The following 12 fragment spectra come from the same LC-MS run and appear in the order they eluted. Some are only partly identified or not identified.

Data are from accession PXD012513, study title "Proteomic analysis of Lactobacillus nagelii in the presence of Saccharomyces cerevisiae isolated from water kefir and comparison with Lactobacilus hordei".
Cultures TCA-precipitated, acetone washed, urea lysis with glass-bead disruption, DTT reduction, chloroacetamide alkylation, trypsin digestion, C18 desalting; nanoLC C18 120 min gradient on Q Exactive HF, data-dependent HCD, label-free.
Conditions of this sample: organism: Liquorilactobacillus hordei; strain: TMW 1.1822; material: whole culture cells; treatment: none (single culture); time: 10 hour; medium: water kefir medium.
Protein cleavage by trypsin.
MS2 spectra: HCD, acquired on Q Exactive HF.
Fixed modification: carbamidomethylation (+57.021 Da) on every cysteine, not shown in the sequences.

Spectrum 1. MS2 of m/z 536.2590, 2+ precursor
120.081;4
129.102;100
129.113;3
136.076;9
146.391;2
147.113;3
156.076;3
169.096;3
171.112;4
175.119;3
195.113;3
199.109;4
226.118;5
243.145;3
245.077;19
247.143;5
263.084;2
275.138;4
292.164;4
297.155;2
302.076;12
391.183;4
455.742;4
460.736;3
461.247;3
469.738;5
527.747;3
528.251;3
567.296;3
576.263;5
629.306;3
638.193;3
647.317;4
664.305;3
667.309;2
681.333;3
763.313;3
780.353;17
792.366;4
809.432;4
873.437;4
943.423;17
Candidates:
- KYGFANKED - 99%
Mass error: +0.2 ppm
Protein match: Large ribosomal subunit protein bL31B (rpmE2, A0A3Q8CBD1)
Location: 77-85
Explained peaks: [(120.081, "immonium F"), (136.076, "immonium Y"), (245.077, "y2-H2O+"), (263.084, "y2+"), (275.138, "b2-NH3+"), (292.164, "b2+"), (391.183, "y3+"), (460.736, "b8-H2O++"), (469.738, "b8++"), (527.747, "precursor-NH3++"), (528.251, "precursor-NH3++ 13C"), (567.296, "b5+"), (576.263, "y5+"), (664.305, "b6-NH3+"), (681.333, "b6+"), (763.313, "y7-NH3+"), (780.353, "y7+"), (809.432, "b7+"), (943.423, "y8+")]

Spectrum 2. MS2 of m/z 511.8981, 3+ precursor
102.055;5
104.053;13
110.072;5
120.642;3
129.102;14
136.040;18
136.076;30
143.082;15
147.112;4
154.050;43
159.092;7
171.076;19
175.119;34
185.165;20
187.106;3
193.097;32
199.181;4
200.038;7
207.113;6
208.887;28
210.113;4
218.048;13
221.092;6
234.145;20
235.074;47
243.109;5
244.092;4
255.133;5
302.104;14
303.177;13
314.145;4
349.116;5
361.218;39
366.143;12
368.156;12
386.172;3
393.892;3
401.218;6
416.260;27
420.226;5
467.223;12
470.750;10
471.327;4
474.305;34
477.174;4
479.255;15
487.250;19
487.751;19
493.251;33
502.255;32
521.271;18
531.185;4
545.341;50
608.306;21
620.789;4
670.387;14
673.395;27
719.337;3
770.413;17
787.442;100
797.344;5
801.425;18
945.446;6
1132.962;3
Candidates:
- TEHVSENESTWSK - 90%
Mass error: -1.2 ppm
Protein match: Chromosome replication initiation protein (BSQ49_07905, A0A3S6QV89)
Location: 424-436
Explained peaks: [(102.055, "immonium E"), (110.072, "immonium H"), (129.102, "y1-H2O+"), (147.112, "y1+"), (159.092, "immonium W"), (234.145, "y2+"), (368.156, "b3+"), (420.226, "y3+"), (467.223, "b4+"), (521.271, "y4+"), (608.306, "y5+"), (719.337, "y6-H2O+"), (797.344, "b7+")]

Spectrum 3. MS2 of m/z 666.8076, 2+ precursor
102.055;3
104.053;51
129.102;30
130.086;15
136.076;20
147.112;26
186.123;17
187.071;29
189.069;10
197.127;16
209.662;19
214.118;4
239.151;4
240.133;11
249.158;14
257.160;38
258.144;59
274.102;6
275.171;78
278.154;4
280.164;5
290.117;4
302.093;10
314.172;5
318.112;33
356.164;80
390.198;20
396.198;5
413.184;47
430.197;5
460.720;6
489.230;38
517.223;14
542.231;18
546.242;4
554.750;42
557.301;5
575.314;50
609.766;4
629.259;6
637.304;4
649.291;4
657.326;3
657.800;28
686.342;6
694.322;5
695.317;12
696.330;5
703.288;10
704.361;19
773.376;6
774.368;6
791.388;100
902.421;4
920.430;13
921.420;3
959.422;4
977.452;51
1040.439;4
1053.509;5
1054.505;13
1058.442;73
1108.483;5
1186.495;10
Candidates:
- [Gln->pyro-Glu]-QLMGESEGKDQK - 99%
Mass error: -1.6 ppm
Explained peaks: [(102.055, "immonium E"), (104.053, "immonium M"), (129.102, "y1-H2O+"), (130.086, "y1-NH3+"), (147.112, "y1+"), (186.123, "internal GK"), (187.071, "internal GE"), (189.069, "internal MG"), (197.127, "a2+"), (257.160, "y2-H2O+"), (258.144, "y2-NH3+"), (274.102, "internal GES"), (275.171, "y2+"), (318.112, "internal MGE"), (356.164, "b3+"), (390.198, "y3+"), (396.198, "y7++"), (413.184, "b4+"), (460.720, "y8++"), (489.230, "y9++"), (542.231, "b5+"), (546.242, "y10-NH3++"), (554.750, "y10++"), (557.301, "y5-H2O+"), (575.314, "y5+"), (629.259, "b6+"), (657.800, "precursor-H2O++"), (686.342, "y6-H2O+"), (704.361, "y6+"), (773.376, "y7-H2O+"), (774.368, "y7-NH3+"), (791.388, "y7+"), (902.421, "y8-H2O+"), (920.430, "y8+"), (977.452, "y9+"), (1040.439, "b10-H2O+"), (1058.442, "b10+"), (1108.483, "y10+"), (1186.495, "b11+")]

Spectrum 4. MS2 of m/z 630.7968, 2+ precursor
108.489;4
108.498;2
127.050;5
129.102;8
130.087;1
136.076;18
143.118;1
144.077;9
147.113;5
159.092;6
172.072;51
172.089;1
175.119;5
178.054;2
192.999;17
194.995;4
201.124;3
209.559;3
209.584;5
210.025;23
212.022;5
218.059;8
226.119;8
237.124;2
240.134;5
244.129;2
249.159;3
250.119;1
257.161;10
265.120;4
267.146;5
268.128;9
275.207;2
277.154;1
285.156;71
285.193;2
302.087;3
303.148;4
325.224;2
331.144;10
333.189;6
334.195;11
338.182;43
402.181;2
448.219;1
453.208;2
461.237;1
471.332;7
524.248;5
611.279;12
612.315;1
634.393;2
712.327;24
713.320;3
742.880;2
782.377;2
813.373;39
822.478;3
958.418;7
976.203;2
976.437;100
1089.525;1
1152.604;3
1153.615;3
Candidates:
- NGIYTTSADYR - 99%
Mass error: +0.6 ppm
Protein match: Aminopeptidase (BSQ49_02740, A0A3S6QNL7)
Location: 33-43
Explained peaks: [(136.076, "immonium Y"), (144.077, "a2+"), (172.072, "b2+"), (175.119, "y1+"), (237.124, "internal YT-CO"), (249.159, "internal IY-CO"), (257.161, "a3+"), (265.120, "internal YT"), (267.146, "b3-H2O+"), (268.128, "b3-NH3+"), (277.154, "internal IY"), (285.156, "b3+"), (338.182, "y2+"), (448.219, "b4+"), (453.208, "y3+"), (524.248, "y4+"), (611.279, "y5+"), (712.327, "y6+"), (813.373, "y7+"), (958.418, "y8-H2O+"), (976.437, "y8+"), (1089.525, "y9+")]

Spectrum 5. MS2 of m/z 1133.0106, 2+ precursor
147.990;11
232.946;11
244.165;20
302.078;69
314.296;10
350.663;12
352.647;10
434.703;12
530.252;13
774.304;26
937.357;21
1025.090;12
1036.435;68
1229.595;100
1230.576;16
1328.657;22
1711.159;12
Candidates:
- DEGTSFHYVPASDEIQMNPK - 60%
Explained peaks: [(244.165, "y2+"), (774.304, "b7+"), (937.357, "b8+"), (1036.435, "b9+"), (1229.595, "y11+"), (1328.657, "y12+")]

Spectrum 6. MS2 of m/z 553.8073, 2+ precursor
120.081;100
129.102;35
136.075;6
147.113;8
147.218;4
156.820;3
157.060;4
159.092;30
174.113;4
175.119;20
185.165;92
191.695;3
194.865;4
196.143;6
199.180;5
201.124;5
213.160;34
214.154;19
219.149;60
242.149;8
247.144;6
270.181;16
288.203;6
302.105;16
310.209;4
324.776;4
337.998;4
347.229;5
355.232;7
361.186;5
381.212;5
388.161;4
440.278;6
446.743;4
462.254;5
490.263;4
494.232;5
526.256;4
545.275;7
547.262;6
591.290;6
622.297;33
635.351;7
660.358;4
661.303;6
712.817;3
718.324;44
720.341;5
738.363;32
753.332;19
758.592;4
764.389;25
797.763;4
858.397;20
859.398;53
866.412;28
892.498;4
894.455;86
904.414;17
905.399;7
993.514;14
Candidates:
- IVGVFEDSIK - 99%
Mass error: -1.7 ppm
Protein match: Regulatory protein YycH-like domain-containing protein (BSQ49_00170, A0A3S6QLX2)
Location: 98-107
Explained peaks: [(120.081, "immonium F"), (129.102, "y1-H2O+"), (147.113, "y1+"), (185.165, "a2+"), (213.160, "b2+"), (270.181, "b3+"), (347.229, "y3+"), (462.254, "y4+"), (591.290, "y5+"), (738.363, "y6+"), (894.455, "y8+"), (993.514, "y9+")]
Probable second peptide in the scan: QLLMGAGFDR/2 at m/z 554.28, with y1+ 175.119, b2+ 242.149, b3+ 355.232, y4+ 494.232, y6+ 622.297, y7+ 753.332, y8+ 866.412

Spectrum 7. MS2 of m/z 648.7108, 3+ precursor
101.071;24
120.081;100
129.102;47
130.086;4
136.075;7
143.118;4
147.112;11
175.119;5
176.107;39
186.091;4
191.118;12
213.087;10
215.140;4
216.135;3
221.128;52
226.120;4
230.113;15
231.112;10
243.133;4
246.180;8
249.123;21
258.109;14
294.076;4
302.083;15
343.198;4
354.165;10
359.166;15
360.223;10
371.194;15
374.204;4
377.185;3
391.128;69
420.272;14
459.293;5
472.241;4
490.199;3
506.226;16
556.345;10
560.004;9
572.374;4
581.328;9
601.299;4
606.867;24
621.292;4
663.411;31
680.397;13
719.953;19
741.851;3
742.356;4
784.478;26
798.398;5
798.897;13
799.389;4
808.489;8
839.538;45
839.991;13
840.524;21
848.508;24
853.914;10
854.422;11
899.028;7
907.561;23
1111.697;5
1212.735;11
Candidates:
- FTQEIITGSKPAVLVNVK - 99%
Mass error: +0.7 ppm
Protein match: Lactate dehydrogenase (BSQ49_10295, A0A3S6QWI4)
Location: 30-47
Explained peaks: [(101.071, "immonium Q"), (120.081, "immonium F"), (129.102, "y1-H2O+"), (130.086, "y1-NH3+"), (147.112, "y1+"), (215.140, "internal IT"), (216.135, "internal SK"), (221.128, "a2+"), (230.113, "internal TQ"), (231.112, "b2-H2O+"), (243.133, "internal EI"), (246.180, "y2+"), (249.123, "b2+"), (258.109, "internal QE"), (343.198, "y3-NH3+"), (359.166, "b3-H2O+"), (360.223, "y3+"), (371.194, "internal QEI"), (374.204, "internal TGSK"), (377.185, "b3+"), (420.272, "y8++"), (459.293, "y4+"), (472.241, "internal TQEI"), (506.226, "b4+"), (556.345, "y11++"), (572.374, "y5+"), (601.299, "b5-H2O+"), (606.867, "y12++"), (663.411, "y13++"), (719.953, "y14++"), (784.478, "y15++"), (839.538, "y8+"), (839.991, "y16-NH3++"), (848.508, "y16++"), (899.028, "y17++"), (1111.697, "y11+"), (1212.735, "y12+")]

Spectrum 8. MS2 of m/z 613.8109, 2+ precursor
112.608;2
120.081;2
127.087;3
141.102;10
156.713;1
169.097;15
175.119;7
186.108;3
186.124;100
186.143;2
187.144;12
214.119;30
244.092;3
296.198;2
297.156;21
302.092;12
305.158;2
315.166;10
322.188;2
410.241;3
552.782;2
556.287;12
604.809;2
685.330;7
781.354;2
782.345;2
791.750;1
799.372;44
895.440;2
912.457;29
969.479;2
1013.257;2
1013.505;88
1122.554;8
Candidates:
- NVTINESFFR - 99%
Mass error: -1.5 ppm
Explained peaks: [(120.081, "immonium F"), (175.119, "y1+"), (186.124, "a2+"), (214.119, "b2+"), (244.092, "internal NE"), (297.156, "b3-H2O+"), (305.158, "y2-NH3+"), (315.166, "b3+"), (322.188, "y2+"), (410.241, "b4-H2O+"), (556.287, "y4+"), (604.809, "precursor-H2O++"), (685.330, "y5+"), (782.345, "y6-NH3+"), (799.372, "y6+"), (912.457, "y7+"), (1013.505, "y8+")]

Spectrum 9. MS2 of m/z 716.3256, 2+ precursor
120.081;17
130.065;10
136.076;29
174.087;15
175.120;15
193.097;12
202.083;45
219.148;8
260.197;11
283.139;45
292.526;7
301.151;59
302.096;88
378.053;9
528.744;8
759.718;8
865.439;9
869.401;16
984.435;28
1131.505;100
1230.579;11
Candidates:
- NSVFDFEMSDIK - 90%
Mass error: -1.5 ppm
Protein match: Thymidylate synthase (thyA, A0A3Q8C9I6)
Location: 291-302
Explained peaks: [(120.081, "immonium F"), (174.087, "a2+"), (202.083, "b2+"), (260.197, "y2+"), (283.139, "b3-H2O+"), (301.151, "b3+"), (869.401, "y7+"), (984.435, "y8+"), (1131.505, "y9+"), (1230.579, "y10+")]

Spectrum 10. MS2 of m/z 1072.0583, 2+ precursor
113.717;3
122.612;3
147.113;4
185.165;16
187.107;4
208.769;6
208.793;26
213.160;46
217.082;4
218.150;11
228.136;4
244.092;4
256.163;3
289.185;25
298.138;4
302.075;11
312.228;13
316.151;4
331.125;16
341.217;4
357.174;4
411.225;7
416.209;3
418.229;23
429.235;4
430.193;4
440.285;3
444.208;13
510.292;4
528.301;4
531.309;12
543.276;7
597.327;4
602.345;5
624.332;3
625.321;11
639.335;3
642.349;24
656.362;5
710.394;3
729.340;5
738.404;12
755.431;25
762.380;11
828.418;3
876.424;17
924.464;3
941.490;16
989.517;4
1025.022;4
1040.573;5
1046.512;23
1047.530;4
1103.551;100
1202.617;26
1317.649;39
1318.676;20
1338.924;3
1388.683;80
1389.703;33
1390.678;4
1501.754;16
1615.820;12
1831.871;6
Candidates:
- LVVSENIADVGGLNCALEAAK - 99%
Mass error: +1.4 ppm
Protein match: Peptidase M13 (BSQ49_11725, A0A3Q8CTP1)
Location: 539-559
Explained peaks: [(147.113, "y1+"), (185.165, "a2+"), (187.107, "internal VS"), (213.160, "b2+"), (217.082, "internal SE"), (218.150, "y2+"), (228.136, "internal NI"), (244.092, "internal EN"), (289.185, "y3+"), (298.138, "internal VSE-H2O"), (312.228, "b3+"), (316.151, "internal VSE"), (331.125, "internal SEN"), (357.174, "internal ENI"), (418.229, "y4+"), (430.193, "internal VSEN"), (444.208, "internal SENI"), (510.292, "b5-H2O+"), (528.301, "b5+"), (531.309, "y5+"), (543.276, "y11-H2O++"), (602.345, "y6+"), (624.332, "b6-H2O+"), (625.321, "b6-NH3+"), (642.349, "b6+"), (738.404, "b7-NH3+"), (755.431, "b7+"), (762.380, "y7+"), (876.424, "y8+"), (924.464, "b9-NH3+"), (941.490, "b9+"), (989.517, "y9+"), (1040.573, "b10+"), (1046.512, "y10+"), (1103.551, "y11+"), (1202.617, "y12+"), (1317.649, "y13+"), (1388.683, "y14+"), (1501.754, "y15+"), (1615.820, "y16+"), (1831.871, "y18+")]

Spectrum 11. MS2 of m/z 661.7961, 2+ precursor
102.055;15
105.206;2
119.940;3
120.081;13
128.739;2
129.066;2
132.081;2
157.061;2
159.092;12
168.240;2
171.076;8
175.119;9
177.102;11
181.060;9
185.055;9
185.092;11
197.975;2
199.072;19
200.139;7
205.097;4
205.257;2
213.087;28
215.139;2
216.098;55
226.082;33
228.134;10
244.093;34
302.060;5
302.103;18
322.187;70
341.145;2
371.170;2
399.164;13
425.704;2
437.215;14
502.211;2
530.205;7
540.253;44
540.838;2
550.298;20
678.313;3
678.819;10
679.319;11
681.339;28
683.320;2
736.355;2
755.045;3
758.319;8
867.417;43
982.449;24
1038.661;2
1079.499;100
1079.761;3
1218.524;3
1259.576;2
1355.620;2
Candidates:
- NEPDWMLDFR - 99%
Mass error: +1.2 ppm
Explained peaks: [(102.055, "immonium E"), (120.081, "immonium F"), (159.092, "immonium W"), (175.119, "y1+"), (185.092, "internal PD-CO"), (213.087, "internal PD"), (216.098, "a2+"), (226.082, "b2-H2O+"), (244.093, "b2+"), (322.187, "y2+"), (341.145, "b3+"), (399.164, "internal PDW"), (437.215, "y3+"), (530.205, "internal PDWM"), (540.253, "y8++"), (550.298, "y4+"), (681.339, "y5+"), (758.319, "internal PDWMLD"), (867.417, "y6+"), (982.449, "y7+"), (1079.499, "y8+")]

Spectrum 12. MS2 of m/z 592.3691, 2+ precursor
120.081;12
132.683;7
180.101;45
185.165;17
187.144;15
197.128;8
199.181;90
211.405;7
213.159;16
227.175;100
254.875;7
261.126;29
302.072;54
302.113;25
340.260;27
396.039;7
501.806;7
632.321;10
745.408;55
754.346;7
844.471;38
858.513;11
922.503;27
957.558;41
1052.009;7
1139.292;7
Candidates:
- LLLVLDAEGIK - 90%
Mass error: +1.1 ppm
Protein match: Histidine--tRNA ligase (hisS, A0A3Q8CSX6)
Location: 315-325
Explained peaks: [(185.165, "internal LV-CO"), (199.181, "a2+"), (213.159, "internal LV"), (227.175, "b2+"), (340.260, "b3+"), (632.321, "y6+"), (745.408, "y7+"), (844.471, "y8+"), (957.558, "y9+")]